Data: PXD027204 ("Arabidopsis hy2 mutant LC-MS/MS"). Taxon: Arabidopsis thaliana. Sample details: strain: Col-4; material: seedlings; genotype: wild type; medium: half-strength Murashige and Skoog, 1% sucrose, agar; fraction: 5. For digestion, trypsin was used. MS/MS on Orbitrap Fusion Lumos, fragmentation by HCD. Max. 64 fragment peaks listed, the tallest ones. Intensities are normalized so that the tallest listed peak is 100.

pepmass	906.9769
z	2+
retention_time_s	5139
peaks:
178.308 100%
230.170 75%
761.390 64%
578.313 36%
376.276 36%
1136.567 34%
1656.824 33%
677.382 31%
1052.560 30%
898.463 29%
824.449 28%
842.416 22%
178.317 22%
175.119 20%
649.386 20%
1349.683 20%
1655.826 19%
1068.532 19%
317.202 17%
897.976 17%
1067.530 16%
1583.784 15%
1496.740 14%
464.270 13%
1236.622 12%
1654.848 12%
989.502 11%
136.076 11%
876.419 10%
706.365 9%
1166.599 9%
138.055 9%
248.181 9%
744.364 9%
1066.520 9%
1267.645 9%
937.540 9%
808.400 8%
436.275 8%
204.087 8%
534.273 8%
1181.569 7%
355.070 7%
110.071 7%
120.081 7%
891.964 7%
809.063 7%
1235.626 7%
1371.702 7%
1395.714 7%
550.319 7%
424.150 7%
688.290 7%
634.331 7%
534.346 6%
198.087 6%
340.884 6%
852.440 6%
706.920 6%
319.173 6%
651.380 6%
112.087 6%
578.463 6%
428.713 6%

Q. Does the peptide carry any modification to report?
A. Yes, this peptide carries a TMT 6/10/11-plex tag on the N-terminus.

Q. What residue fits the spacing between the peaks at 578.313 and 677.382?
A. With a residue mass of 99.068, valine (V) matches the gap of 99.069.

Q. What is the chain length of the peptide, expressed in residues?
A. It has 14 residues.

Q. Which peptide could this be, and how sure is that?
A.
1. [TMT6plex]-SFNVFLDNTQVGSR 99%

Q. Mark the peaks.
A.
m/z 230.170: tag ion
m/z 761.390: y7
m/z 578.313: b3
m/z 1136.567: y10
m/z 677.382: b4
m/z 1052.560: b7
m/z 898.463: parent-NH3++
m/z 824.449: b5
m/z 175.119: y1
m/z 649.386: a4
m/z 1349.683: y12
m/z 317.202: b1
m/z 897.976: parent-H2O++
m/z 1496.740: y13
m/z 464.270: b2
m/z 989.502: y9
m/z 876.419: y8
m/z 1166.599: b8
m/z 744.364: y7-NH3
m/z 1267.645: b9
m/z 937.540: b6
m/z 436.275: a2
m/z 120.081: Imm-F
m/z 1235.626: y11
m/z 1395.714: b10
m/z 550.319: a3
m/z 319.173: y3
m/z 112.087: Imm-R-NH3